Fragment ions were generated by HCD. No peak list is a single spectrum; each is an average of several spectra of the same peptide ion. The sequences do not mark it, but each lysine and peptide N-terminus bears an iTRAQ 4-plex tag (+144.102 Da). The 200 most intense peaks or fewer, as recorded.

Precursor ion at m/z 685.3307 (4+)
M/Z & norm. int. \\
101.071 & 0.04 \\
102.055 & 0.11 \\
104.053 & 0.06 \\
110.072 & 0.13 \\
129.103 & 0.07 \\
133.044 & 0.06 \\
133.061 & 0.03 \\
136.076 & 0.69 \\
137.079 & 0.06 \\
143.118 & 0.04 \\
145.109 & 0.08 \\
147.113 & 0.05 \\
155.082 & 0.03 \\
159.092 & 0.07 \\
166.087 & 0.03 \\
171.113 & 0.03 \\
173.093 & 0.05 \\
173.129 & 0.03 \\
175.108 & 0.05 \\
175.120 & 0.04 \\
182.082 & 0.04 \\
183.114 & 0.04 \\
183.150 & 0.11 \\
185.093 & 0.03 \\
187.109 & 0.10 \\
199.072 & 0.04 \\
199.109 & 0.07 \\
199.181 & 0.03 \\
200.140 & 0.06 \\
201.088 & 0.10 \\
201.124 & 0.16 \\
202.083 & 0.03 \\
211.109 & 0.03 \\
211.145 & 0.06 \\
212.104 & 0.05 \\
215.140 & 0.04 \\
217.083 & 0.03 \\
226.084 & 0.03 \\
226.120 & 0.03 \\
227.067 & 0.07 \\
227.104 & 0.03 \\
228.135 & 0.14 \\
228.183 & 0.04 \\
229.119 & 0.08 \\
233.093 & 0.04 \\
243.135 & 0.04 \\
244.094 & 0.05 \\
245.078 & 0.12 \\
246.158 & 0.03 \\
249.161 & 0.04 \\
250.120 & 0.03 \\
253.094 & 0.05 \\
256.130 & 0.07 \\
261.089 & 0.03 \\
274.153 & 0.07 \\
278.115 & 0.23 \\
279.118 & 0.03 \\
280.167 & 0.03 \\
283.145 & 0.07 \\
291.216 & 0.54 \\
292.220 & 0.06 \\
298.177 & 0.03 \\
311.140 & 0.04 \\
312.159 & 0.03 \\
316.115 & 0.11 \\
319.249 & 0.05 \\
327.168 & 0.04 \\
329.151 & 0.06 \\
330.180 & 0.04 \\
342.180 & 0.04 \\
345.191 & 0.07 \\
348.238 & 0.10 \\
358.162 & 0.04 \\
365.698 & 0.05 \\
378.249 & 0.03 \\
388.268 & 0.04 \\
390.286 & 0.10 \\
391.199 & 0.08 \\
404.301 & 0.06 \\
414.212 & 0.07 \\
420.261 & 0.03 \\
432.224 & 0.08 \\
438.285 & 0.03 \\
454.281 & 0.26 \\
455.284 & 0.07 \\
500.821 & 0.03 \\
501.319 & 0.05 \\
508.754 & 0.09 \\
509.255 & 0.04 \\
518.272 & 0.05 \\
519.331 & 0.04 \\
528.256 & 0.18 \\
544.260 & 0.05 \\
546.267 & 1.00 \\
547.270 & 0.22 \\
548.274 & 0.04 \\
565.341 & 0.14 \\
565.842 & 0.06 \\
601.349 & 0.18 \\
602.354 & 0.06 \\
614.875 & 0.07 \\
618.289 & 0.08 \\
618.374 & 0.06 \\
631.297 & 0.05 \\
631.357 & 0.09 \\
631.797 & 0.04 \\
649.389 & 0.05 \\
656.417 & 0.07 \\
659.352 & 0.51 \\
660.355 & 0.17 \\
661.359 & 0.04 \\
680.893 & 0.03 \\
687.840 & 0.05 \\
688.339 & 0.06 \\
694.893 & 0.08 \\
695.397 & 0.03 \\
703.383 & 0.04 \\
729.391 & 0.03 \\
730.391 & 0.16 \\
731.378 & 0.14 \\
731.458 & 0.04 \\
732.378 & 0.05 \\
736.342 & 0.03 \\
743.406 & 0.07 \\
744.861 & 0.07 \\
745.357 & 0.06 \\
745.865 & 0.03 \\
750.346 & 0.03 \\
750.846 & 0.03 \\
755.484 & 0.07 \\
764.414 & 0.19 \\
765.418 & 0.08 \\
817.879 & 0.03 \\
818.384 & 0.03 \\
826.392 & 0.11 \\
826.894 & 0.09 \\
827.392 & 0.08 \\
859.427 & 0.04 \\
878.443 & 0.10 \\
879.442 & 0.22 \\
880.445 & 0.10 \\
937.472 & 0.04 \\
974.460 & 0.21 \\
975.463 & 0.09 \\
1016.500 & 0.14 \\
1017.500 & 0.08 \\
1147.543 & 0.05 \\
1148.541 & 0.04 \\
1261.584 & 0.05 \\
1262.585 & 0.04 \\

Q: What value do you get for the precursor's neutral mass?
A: 2737.294 Da, obtained as 4 × (m/z − 1.00728).

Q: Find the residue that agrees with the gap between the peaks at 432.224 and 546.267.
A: For a gap of 114.043, the match is asparagine (N), with residue mass 114.043.

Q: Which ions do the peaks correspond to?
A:
y1: 291.216
y2: 454.281
y3: 601.349
y4: 764.414
y5: 879.442
y6: 1016.500
y6(2+): 508.754
y7: 1147.543
y8: 1261.584
y8(2+): 631.297
y9(2+): 687.840
y10(2+): 744.861
y11(2+): 826.392
b1: 274.153
b2: 345.191
b3: 432.224
b4: 546.267
b5: 659.352
b6: 730.391
b7: 859.427
b8: 974.460
y10-NH3(2+): 736.342
y11-NH3(2+): 817.879
b3-H2O: 414.212
b4-H2O: 528.256
a1: 246.158
a4: 518.272
a5: 631.357
int AE-CO: 173.093
int NI-CO: 200.140
int AE: 201.088
int DI-CO: 201.124
int SN: 202.083
int ED-CO: 217.083
int ED-H2O: 227.067
int NI: 228.135
int DI: 229.119
int ED: 245.078
int YN-CO: 250.120
int HD: 253.094
int YN: 278.115
int YF-CO: 283.145
int YF: 311.140
int AED: 316.115
int NLN: 342.180
int EDI: 358.162
int IYN: 391.199
imm. E: 102.055
imm. M: 104.053
imm. H: 110.072
imm. Y: 136.076
whole tag: 145.109
imm. Y M+1: 137.079
int YN M+1: 279.118
y1 M+1: 292.220
y2 M+1: 455.284
y6(2+) M+1: 509.255
b4 M+1: 547.270
b4 M+2: 548.274
y3 M+1: 602.354
y8(2+) M+1: 631.797
b5 M+1: 660.355
b5 M+2: 661.359
y9(2+) M+1: 688.339
y10(2+) M+1: 745.357
y10(2+) M+2: 745.865
y4 M+1: 765.418
y11-NH3(2+) M+1: 818.384
y11(2+) M+1: 826.894
y11(2+) M+2: 827.392
y5 M+1: 880.445
b8 M+1: 975.463
y6 M+1: 1017.500
y7 M+1: 1148.541
y8 M+1: 1262.585

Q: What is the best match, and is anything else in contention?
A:
1. EASNIAEDIYNLNMHDYFYK: 0.99

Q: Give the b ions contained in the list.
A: b1, b2, b3, b4, b5, b6, b7 and b8.